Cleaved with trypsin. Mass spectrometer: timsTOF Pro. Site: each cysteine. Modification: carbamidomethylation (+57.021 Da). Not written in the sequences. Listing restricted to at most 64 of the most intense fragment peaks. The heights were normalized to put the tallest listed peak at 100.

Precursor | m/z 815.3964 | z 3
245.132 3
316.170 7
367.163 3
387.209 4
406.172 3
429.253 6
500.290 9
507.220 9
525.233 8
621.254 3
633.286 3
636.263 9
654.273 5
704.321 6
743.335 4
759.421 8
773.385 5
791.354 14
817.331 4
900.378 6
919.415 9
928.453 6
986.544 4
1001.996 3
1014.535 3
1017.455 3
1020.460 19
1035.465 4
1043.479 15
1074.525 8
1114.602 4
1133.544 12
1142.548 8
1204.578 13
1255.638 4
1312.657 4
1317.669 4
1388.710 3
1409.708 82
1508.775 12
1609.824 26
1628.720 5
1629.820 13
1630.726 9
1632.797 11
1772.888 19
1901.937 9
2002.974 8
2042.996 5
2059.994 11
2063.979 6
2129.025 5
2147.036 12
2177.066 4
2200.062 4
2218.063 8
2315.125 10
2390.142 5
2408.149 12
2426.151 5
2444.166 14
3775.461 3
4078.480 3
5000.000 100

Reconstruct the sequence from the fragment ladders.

The uncharged mass of the precursor at m/z 815.3964 (3+) is 2443.167 Da.

y series, C-terminal end first, starting from the mass of water plus a proton (19.018):
y 743.335: +724.317 = a gap that this step does not resolve
y 928.453: +185.118 = a gap consistent with G + K
y 1043.479: +115.026 = D
y 1142.548: +99.069 = V
y 1255.638: +113.090 = L/I
y 1312.657: +57.019 = G
y 1409.708: +97.051 = P
y 1508.775: +99.067 = V
y 1609.824: +101.049 = T
y 1772.888: +163.064 = Y
y 1901.937: +129.049 = E
y 2002.974: +101.037 = T
y 2059.994: +57.020 = G
y 2147.036: +87.042 = S
y 2218.063: +71.027 = A
y 2315.125: +97.062 = P
Intact peptide (MH+) less the final y ion: 129.05 = E

Combined: EPASGTEYTVPGLVD[185.118 Da][724.317 Da]. These steps give only the mass of each gap. Mass does not tell L from I, so L stands for either.

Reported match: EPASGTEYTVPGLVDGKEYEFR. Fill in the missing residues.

GK weighs 185.116, for the gap of 185.118.
EYEFR weighs 724.318, for the gap of 724.317.
Total: 2443.154 Da calculated, 2443.167 Da from the precursor.

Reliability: 99%
Identified fragments:
- 743.335: y(5)+
- 928.453: y(7)+
- 1043.479: y(8)+
- 1142.548: y(9)+
- 1255.638: y(10)+
- 1312.657: y(11)+
- 1409.708: y(12)+
- 1508.775: y(13)+
- 1609.824: y(14)+
- 1772.888: y(15)+
- 1901.937: y(16)+
- 2002.974: y(17)+
- 1001.996: y(17)++
- 2059.994: y(18)+
- 2147.036: y(19)+
- 2218.063: y(20)+
- 2315.125: y(21)+
- 1035.465: b(10)+
- 2129.025: y(19)-H2O+
- 2200.062: y(20)-H2O+
- 367.163: b(4)-H2O+
- 525.233: b(6)-H2O+
- 654.273: b(7)-H2O+
- 817.331: b(8)-H2O+
- 1017.455: b(10)-H2O+
- 2444.166: prec+